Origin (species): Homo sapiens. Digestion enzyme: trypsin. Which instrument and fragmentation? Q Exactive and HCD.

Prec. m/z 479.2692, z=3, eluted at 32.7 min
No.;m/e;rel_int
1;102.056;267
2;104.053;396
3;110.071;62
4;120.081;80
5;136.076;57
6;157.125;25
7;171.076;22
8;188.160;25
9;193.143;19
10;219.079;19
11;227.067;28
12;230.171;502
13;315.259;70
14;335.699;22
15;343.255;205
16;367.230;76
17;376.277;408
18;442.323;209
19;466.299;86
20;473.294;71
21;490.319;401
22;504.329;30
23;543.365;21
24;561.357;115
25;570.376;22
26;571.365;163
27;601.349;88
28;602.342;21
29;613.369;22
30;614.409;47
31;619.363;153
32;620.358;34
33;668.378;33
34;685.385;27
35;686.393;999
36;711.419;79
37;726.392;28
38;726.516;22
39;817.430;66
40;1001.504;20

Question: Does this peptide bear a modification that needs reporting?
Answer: Yes: a TMT 6/10/11-plex tag on the N-terminus and a TMT 6/10/11-plex tag on K8.

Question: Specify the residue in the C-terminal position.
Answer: Lysine, written K.

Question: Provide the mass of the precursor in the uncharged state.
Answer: First m/z − 1.00728, then × 3: 1434.786 Da.

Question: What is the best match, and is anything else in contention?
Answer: [TMT6plex]-LVEDMENK[TMT6plex]
Certainty: 0.99

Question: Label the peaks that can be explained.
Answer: E immonium at 102.056, M immonium at 104.053, intact tag at 230.171, a1 at 315.259, b1 at 343.255, y1 at 376.277, b2 at 442.323, y2-NH3 at 473.294, y2 at 490.319, b3 at 571.365, y3-H2O at 601.349, y3 at 619.363, b4-H2O at 668.378, b4 at 686.393, b5 at 817.430